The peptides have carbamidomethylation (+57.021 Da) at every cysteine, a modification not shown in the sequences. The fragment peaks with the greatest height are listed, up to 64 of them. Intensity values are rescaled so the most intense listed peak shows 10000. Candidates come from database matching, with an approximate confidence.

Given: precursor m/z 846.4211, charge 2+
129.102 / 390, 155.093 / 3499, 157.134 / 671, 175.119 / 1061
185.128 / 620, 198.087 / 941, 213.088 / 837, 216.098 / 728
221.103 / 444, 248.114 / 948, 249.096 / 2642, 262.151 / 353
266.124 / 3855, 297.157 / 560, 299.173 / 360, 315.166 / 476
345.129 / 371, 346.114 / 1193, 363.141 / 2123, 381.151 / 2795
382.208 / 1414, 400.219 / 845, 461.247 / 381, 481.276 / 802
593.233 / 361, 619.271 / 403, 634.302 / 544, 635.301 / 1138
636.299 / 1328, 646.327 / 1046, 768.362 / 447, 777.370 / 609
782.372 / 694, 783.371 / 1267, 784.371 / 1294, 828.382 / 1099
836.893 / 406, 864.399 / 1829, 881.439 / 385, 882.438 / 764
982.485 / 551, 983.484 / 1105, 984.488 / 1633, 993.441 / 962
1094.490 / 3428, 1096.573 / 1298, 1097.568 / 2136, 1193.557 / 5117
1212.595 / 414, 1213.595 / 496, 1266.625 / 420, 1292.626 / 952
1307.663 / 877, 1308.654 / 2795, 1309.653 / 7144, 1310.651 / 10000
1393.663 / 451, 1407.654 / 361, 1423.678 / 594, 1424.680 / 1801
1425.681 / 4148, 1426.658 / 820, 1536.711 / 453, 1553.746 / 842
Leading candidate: AINTVVTESMGQAQSR
Certainty: 99%
Close rivals: none
Modified residues: none; Intensity explained: 25%; Bond coverage: 12 of 15; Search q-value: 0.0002; Observed mass: 1690.828 Da; Residues the ladder does not order: A1-I2, G11-Q12, A13-Q14
Fragment annotation:
157.134 a2+
175.119 y1+
185.128 b2+
262.151 y2+
297.157 int. NTV-H2O
299.173 b3+
315.166 int. NTV
382.208 b4-H2O+
400.219 b4+
461.247 y4+
481.276 b5-H2O+
646.327 y6+
777.370 y7+
864.399 y8+
993.441 y9+
1094.490 y10+
1193.557 y11+
1213.595 b12-H2O+
1292.626 y12+
1393.663 y13+

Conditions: The sample was sourced from Dreissena polymorpha. The protease used was trypsin. MS used: Q Exactive HF.